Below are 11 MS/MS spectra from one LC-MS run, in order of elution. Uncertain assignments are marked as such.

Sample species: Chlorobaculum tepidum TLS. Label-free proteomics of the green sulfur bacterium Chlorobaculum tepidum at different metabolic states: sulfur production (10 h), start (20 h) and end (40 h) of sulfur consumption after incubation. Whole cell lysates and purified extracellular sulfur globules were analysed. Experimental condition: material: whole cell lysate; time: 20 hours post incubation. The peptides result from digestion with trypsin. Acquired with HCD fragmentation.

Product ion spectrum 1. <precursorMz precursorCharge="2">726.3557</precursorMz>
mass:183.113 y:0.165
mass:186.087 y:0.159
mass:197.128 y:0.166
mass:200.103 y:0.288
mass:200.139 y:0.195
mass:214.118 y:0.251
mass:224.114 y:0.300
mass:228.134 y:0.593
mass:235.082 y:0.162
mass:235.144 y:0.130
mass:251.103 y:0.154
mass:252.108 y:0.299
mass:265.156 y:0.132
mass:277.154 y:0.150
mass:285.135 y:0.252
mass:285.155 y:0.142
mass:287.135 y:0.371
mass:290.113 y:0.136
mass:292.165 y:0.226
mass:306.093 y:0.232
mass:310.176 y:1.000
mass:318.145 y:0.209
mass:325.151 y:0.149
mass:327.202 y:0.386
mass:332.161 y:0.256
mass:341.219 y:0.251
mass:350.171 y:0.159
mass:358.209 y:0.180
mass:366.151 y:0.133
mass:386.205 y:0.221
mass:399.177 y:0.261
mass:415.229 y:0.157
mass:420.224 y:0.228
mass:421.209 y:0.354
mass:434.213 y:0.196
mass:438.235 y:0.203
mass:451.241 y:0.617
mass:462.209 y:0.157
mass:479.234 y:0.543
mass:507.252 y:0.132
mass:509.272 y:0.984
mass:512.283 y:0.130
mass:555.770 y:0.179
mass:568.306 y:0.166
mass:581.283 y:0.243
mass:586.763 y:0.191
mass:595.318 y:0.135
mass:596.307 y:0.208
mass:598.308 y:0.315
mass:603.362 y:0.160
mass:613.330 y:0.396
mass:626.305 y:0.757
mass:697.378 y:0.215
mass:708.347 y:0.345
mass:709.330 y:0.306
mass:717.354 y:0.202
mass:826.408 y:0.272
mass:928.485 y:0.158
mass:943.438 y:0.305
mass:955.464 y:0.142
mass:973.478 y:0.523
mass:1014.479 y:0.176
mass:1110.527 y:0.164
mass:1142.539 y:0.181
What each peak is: y2 +YK 310.18, y3 +Q 438.24, y4 +A 509.27, y6 +VW[Dioxidation] 826.41, y7 +F 973.48, y8 +H 1110.53, y8(2+) 555.77, b2 +LN 228.13, b4 +NH 479.23, b5 +F 626.31, b7 +VW[Dioxidation] 943.44, b8 +A 1014.48, b9 +Q 1142.54, y2-H2O 292.17, y3-H2O 420.22, y3-NH3 421.21, b3-NH3 325.15, b4-NH3 462.21, b6-NH3 708.35, a2 200.14, a4 451.24, a5 598.31, prec-H2O(2+) 717.35, AQ internal 200.10, NH-CO internal 224.11, NH internal 252.11, HF internal 285.14, W[Dioxidation]A internal 290.11, VW[Dioxidation] internal 318.15, NNH internal 366.15, NHF internal 399.18
Peptide: LNNHFVW[Dioxidation]AQYK - 0.90

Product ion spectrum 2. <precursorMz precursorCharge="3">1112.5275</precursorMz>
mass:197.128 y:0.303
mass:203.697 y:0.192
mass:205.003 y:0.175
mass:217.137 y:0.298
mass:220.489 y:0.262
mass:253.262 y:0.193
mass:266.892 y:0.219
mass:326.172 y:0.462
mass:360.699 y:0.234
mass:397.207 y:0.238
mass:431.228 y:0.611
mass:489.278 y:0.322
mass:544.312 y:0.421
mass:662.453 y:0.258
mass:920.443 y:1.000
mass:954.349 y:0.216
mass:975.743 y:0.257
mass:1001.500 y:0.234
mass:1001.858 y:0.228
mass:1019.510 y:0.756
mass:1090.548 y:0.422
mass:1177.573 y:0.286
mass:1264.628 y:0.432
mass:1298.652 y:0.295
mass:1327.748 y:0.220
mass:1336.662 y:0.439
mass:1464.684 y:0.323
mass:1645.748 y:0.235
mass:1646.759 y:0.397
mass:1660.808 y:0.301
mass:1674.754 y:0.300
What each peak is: y5 489.28, y9 920.44, y10 +V 1019.51, y11 +A 1090.55, y12 +S 1177.57, y13 +S 1264.63, y15 +EA 1464.68, y17 +PV 1660.81, y10-H2O 1001.50, a2 217.14, PV internal 197.13, PVE internal 326.17, APVE internal 397.21
Peptide: LMSYDEPEREAPSPAPVEASSAVSTENGSGIR with an M+2 precursor - 0.90

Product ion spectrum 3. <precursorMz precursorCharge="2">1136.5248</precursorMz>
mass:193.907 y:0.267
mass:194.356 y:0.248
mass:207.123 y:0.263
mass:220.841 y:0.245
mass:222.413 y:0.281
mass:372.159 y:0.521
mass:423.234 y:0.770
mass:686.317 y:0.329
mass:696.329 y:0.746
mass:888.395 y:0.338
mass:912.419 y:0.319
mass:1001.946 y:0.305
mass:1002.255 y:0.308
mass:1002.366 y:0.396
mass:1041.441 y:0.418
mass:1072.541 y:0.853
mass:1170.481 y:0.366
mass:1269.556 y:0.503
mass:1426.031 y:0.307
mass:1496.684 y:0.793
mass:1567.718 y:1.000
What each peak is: y3 +TFR 423.23, y6 +SAD 696.33, y9 +ETD 1041.44, y10 +E 1170.48, y11 +V 1269.56, y13 +LN 1496.68, y14 +A 1567.72, b3-H2O 372.16, b6-H2O 686.32
Peptide: EIM[Oxidation]TNVALNVEETDSADTFR with an M+1 precursor - 0.90

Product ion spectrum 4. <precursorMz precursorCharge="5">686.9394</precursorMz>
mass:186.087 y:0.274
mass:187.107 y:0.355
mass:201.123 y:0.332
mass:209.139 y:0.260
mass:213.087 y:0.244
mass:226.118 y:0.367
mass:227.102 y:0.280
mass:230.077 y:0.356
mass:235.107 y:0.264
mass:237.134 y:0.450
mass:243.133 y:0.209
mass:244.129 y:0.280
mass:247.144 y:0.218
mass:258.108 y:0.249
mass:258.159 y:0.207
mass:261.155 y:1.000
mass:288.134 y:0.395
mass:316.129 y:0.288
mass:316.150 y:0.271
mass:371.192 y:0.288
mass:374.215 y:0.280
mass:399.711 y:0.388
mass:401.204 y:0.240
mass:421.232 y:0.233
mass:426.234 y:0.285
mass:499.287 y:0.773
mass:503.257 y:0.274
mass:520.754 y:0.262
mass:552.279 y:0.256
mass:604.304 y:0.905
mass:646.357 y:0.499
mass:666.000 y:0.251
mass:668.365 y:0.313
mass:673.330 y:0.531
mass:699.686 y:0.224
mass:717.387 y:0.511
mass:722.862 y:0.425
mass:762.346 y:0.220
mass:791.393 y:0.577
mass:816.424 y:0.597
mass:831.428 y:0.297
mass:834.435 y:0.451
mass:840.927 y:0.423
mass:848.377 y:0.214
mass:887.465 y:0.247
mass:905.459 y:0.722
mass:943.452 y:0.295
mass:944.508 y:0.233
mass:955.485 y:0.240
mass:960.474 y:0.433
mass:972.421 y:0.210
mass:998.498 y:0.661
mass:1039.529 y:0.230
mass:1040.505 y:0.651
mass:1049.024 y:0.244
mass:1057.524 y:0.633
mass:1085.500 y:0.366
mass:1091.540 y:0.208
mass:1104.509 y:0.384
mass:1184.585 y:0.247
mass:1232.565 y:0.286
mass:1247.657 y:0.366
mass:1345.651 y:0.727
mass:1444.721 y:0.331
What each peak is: y2 +NK 261.16, y7 762.35, y10 +GER 1104.51, y11 +Q 1232.57, y12 +L 1345.65, y12(2+) 673.33, y13 +V 1444.72, y13(2+) 722.86, y14(2+) +H 791.39, y15(2+) +V 840.93, y18(2+) +SVE 998.50, y18(3+) 666.00, y19(2+) +T 1049.02, y19(3+) 699.69, b4 499.29, b5 +F 646.36, b7 +ST 834.44, b10 +AAD 1091.54, y2-NH3 244.13, y19-NH3(2+) 1040.51, b7-H2O 816.42, b8-H2O 887.47, QG internal 186.09, SV internal 187.11, VH-CO internal 209.14, DN internal 230.08, FS internal 235.11, VH internal 237.13, EI internal 243.13, QE internal 258.11, SVE internal 316.15, QEI internal 371.19
Peptide: KQEIFSTAADNQTSVEVHVLQGERPMASDNK with an M+1 precursor - 0.95

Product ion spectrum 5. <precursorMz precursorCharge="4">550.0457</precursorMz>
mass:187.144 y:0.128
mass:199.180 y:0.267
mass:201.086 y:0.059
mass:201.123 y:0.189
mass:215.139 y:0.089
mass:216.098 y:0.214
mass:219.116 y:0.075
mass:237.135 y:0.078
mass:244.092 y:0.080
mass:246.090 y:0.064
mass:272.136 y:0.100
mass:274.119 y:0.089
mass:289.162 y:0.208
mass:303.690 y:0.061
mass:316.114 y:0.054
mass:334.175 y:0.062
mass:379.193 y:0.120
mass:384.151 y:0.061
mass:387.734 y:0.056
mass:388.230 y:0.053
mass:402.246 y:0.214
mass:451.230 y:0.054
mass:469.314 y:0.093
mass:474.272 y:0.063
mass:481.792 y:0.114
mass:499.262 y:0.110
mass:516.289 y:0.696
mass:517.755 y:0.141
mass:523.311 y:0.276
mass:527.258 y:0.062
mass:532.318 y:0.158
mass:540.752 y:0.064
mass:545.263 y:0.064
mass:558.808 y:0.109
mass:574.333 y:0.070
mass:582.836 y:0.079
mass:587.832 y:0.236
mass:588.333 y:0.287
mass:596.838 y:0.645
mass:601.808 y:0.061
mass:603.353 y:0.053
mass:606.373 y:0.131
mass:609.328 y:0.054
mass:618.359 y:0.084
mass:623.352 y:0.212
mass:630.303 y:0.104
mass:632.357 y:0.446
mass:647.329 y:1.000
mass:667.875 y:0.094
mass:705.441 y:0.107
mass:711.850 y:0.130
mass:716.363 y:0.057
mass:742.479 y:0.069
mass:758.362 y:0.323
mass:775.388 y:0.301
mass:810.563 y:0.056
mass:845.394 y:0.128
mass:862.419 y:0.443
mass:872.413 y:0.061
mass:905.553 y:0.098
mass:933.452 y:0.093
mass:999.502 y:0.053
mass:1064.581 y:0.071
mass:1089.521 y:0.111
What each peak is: y2 +NR 289.16, y3 +L 402.25, y4 +N 516.29, y5 +M 647.33, y6 +Q 775.39, y7 +S 862.42, y8 +A 933.45, b5 469.31, b6 +H 606.37, b6(2+) 303.69, b7 +V 705.44, b9 +SL 905.55, b10(2+) +G 481.79, b11(2+) +T 532.32, b12(2+) +E 596.84, b13(2+) +A 632.36, b14(2+) +A 667.88, y2-NH3 272.14, y4-NH3 499.26, y5-NH3 630.30, y6-NH3 758.36, y7-NH3 845.39, b8-H2O(2+) 387.73, b8-NH3(2+) 388.23, b11-H2O(2+) 523.31, b12-H2O(2+) 587.83, b13-H2O(2+) 623.35, EA internal 201.09, SL internal 201.12, SQ internal 216.10, VH internal 237.14, MN internal 246.09, b12-H2O(2+) M+1 588.33
Peptide: KAGLVHVSLGTEAASQMNLNR with an M+1 precursor - 0.99

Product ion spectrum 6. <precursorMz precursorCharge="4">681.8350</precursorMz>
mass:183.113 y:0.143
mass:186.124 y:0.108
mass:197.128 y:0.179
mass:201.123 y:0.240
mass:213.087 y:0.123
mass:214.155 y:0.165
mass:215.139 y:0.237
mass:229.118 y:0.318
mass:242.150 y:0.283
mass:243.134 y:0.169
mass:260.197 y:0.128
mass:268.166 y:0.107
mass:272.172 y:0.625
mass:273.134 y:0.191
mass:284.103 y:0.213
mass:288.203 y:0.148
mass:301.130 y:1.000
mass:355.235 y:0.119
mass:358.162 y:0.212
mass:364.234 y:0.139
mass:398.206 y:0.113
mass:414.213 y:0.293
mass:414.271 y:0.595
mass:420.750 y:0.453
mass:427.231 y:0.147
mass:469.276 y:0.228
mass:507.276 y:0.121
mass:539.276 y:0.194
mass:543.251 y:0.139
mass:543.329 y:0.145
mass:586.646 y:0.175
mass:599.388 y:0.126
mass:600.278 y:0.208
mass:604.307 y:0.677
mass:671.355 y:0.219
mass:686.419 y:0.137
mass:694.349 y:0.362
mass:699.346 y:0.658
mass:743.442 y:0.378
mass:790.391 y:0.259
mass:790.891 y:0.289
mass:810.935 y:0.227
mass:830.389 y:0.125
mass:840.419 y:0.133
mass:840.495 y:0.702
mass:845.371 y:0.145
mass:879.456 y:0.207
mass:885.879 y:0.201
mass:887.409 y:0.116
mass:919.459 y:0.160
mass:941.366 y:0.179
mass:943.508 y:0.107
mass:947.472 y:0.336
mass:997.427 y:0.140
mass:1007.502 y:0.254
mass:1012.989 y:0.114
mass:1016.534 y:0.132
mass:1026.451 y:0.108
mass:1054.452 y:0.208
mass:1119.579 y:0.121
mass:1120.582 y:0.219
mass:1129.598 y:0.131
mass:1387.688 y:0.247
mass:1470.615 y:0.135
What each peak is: y2 +LK 260.20, y4 +PG 414.27, y6 +GK 599.39, y7 +S 686.42, y8 +G 743.44, y9 +P 840.50, y9(2+) 420.75, y18(2+) 947.47, y19(2+) +M 1012.99, b2 +YH 301.13, b3 +I 414.21, b4 +E 543.25, b5 +G 600.28, b6 +V 699.35, b7 +M 830.39, b8 +G 887.41, b15(2+) 885.88, a2 273.13, a6 671.36, LPG internal 268.17, PGSGK internal 427.23
Peptide: YHIEGVMGPDEFHEELPGSGKPGLK with an M+1 precursor - 0.99

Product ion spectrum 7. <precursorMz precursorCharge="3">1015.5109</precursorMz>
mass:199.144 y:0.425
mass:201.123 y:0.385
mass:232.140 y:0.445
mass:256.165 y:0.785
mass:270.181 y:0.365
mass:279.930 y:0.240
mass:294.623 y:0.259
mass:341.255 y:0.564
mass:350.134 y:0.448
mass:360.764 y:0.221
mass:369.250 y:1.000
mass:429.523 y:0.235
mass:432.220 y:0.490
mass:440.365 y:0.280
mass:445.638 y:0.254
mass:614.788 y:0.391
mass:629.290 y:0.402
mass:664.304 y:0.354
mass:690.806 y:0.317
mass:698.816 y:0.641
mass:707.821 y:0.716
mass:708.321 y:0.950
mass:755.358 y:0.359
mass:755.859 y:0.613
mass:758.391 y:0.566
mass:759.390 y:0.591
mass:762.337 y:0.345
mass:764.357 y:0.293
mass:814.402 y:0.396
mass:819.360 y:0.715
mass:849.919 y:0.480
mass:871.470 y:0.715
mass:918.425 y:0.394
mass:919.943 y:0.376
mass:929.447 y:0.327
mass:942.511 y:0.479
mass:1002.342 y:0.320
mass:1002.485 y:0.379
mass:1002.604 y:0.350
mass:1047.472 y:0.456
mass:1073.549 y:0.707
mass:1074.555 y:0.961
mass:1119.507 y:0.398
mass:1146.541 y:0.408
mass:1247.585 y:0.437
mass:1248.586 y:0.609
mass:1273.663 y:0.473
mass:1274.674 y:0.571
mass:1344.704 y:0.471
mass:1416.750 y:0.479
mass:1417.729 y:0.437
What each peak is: y8 758.39, y9 +I 871.47, y10 +A 942.51, y11 +M 1073.55, y13 +SI 1273.66, y14 +A 1344.70, b3 +GEY 350.13, b10 1119.51, b12(2+) +HA 664.30, b13(2+) +S 707.82, b14(2+) +L 764.36, b13-H2O(2+) 698.82, b14-H2O(2+) 755.36, b14-NH3(2+) 755.86, b18-NH3(2+) 919.94, VVA internal 270.18, b13(2+) M+1 708.32, y8 M+1 759.39, y11 M+1 1074.56, y13 M+1 1274.67
Peptide: GEYVVADRDNHASLVAASIMAIGGGANQVR with an M+3 precursor - 0.90

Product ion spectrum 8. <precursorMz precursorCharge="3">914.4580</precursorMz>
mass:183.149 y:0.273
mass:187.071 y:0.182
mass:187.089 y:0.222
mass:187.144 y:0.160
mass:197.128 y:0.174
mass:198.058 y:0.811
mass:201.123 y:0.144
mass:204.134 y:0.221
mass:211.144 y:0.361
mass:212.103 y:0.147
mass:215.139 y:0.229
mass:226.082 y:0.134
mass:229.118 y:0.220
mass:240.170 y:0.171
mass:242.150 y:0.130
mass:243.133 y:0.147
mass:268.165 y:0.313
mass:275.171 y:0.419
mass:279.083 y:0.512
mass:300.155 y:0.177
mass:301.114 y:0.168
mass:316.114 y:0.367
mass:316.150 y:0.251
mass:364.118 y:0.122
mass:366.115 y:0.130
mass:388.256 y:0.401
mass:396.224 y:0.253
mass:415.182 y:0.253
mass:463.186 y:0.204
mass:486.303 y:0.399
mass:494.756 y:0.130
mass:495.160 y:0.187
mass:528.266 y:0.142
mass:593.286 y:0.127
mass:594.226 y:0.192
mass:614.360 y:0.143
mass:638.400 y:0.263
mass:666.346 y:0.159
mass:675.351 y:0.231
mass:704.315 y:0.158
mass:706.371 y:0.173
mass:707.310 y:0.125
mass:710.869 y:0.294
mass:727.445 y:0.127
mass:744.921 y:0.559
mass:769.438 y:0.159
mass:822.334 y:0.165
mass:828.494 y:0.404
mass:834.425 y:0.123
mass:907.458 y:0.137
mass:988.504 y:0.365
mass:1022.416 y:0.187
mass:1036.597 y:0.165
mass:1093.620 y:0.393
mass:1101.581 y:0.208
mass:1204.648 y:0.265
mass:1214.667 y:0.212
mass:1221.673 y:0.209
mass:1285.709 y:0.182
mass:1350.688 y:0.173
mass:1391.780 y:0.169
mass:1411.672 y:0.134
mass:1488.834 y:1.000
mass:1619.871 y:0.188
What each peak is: y2 +GK 204.13, y3 +A 275.17, y4 +I 388.26, y6 +HI 638.40, y7 +M 769.44, y10 +GPL 1036.60, y11 +G 1093.62, y12 +Q 1221.67, y14 +GI 1391.78, y15 +P 1488.83, y15(2+) 744.92, y16 +M 1619.87, b2 +M[Oxidation]M 279.08, b3 +S 366.12, b4 +E 495.16, b5 +V 594.23, b6 +I 707.31, b7 +D 822.33, b9 +AE 1022.42, y12-NH3 1204.65, GGP internal 212.10, IAG internal 242.15, PGI internal 268.17, IDA internal 300.16, DAE internal 316.11, SEV internal 316.15, PGIQ internal 396.22, DAEV internal 415.18
Peptide: M[Oxidation]MSEVIDAEVMPGIQGGPLMHIIAGK with an M+1 precursor - 0.60; MM[Oxidation]SEVIDAEVMPGIQGGPLMHIIAGK with an M+1 precursor - 0.35

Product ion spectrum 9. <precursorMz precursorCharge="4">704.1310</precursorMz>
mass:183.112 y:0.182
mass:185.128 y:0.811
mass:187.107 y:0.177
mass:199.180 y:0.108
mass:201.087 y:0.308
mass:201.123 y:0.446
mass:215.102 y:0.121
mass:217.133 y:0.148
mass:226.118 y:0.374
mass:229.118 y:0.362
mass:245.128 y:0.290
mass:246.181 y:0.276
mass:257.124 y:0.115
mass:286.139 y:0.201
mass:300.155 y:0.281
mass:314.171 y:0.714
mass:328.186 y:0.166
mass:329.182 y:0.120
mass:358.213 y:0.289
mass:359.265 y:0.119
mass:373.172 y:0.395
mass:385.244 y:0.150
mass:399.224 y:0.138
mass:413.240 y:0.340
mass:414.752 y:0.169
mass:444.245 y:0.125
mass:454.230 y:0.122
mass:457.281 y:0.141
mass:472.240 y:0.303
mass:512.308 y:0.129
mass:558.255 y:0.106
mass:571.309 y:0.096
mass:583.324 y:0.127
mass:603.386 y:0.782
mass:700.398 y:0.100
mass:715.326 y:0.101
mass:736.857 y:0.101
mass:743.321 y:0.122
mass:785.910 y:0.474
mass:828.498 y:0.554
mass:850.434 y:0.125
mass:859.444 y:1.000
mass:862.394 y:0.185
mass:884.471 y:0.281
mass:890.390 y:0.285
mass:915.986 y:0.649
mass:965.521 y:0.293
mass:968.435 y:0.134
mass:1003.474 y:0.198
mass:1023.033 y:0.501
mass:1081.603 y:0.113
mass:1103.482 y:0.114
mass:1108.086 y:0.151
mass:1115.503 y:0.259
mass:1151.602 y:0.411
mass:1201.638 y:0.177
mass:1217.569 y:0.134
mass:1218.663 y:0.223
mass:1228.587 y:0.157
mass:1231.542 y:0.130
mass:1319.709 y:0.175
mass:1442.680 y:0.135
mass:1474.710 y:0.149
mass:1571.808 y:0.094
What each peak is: y2 +VK 246.18, y3 +I 359.27, y5 +PF 603.39, y7 +PQ 828.50, y7(2+) 414.75, y10 +D[Dehydrated]GV 1081.60, y11 +H 1218.66, y12 +T 1319.71, y15(2+) +GGH 785.91, y16(2+) +F 859.44, y17(2+) +I 915.99, y18(2+) +V 965.52, y19(2+) +D 1023.03, y21(2+) +GI 1108.09, y22(2+) +S 1151.60, b2 +LA 185.13, b3 +E 314.17, b4 +V 413.24, b5 +V 512.31, b9 884.47, y11-NH3 1201.64, y16-H2O(2+) 850.43, a4 385.24, VS internal 187.11, AE internal 201.09, EV-CO internal 201.12, DV internal 215.10, PF-CO internal 217.13, PQ internal 226.12, EV internal 229.12, PF internal 245.13, GID internal 286.14, AEV internal 300.16, EVV internal 328.19, PFI internal 358.21, SGID internal 373.17, AEVV internal 399.22, PFIV internal 457.28, PQPFI internal 583.32
Peptide: LAEVVSGIDVIFGGHTHD[Dehydrated]GVPQPFIVK - 0.85

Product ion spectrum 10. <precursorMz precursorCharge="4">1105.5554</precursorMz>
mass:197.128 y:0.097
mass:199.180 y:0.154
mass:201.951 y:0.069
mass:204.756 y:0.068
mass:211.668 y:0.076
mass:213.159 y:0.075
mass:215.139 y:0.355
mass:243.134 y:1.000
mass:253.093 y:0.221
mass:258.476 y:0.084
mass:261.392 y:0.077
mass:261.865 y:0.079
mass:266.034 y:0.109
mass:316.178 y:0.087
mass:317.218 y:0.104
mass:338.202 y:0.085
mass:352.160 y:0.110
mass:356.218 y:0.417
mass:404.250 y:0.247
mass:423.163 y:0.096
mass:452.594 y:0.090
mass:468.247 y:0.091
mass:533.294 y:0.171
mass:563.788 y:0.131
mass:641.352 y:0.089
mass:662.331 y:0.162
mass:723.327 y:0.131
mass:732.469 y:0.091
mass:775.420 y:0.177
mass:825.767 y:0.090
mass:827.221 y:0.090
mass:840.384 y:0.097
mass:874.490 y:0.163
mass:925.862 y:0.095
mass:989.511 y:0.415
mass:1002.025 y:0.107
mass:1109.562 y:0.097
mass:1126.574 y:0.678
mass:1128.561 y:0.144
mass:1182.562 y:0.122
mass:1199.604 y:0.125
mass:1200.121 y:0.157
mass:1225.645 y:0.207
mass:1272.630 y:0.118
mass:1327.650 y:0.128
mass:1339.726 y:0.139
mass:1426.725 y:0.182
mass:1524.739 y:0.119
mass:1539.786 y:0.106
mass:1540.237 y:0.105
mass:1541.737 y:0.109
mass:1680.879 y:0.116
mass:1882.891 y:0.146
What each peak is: y3 +GIK 317.22, y4 +S 404.25, y5 +E 533.29, y6 +E 662.33, y7 +L 775.42, y8 +V 874.49, y9 +D 989.51, y10 +H 1126.57, y10(2+) 563.79, y11 +V 1225.65, y22(2+) 1199.60, b2 +LE 243.13, b3 +L 356.22, b6 +IGD 641.35, b16 1882.89, b22(2+) 1272.63, b27(2+) 1540.24, y10-NH3 1109.56, b3-H2O 338.20, a2 215.14, PV internal 197.13, LV internal 213.16, DH internal 253.09, VHD internal 352.16
Peptide: LELIGDNIFHHYVESDHPVTLNSMSTELVHDVLEESGIK with an M+2 precursor - 0.90

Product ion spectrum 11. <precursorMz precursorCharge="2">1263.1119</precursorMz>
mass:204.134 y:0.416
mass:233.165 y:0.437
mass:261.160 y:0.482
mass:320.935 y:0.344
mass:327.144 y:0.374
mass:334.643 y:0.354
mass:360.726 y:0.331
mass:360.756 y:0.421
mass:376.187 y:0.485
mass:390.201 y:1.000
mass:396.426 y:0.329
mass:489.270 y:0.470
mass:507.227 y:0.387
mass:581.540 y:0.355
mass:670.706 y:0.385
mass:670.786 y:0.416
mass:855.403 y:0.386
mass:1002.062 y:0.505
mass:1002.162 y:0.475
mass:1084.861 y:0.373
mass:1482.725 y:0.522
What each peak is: y2 +GK 204.13, y13 1482.73, b2 +IF 261.16, b3 +E 390.20, b4 +V 489.27, a2 233.17, FEV internal 376.19, FEVM internal 507.23
Peptide: IFEVMVEGHWETVGMLFDSLGK with an M+1 precursor - 0.60